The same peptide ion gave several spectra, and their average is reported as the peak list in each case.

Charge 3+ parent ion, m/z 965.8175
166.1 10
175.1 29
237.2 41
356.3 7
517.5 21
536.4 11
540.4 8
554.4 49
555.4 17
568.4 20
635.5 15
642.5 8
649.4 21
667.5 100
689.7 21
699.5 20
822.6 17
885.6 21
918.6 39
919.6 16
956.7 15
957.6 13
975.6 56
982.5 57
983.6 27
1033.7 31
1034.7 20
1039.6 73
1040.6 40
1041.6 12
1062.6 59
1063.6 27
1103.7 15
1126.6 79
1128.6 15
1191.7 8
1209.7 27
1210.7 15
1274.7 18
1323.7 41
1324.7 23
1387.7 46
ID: VHSMVLPGLVSSTSINFSGPGEM[Oxidation]YTLR 0.90
Modified residues: oxidation on M23
Cleavages seen: 10 of 26
What each peak is:
175.1: y1
237.2: b2
517.5: b10^2
536.4: b5-18
554.4: b5
555.4: b5 M+1
649.4: b6-18
667.5: b6
689.7: b14-18^2
699.5: y5
885.6: y7 or b17^2
982.5: y8
983.6: y8 M+1
1033.7: b10
1039.6: y9
1040.6: y9 M+1
1103.7: b11-17
1126.6: y10
1387.7: y12

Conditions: Source species: Zea mays. Peptides were fragmented with HCD. Fragment tolerance: 0.5 m/z.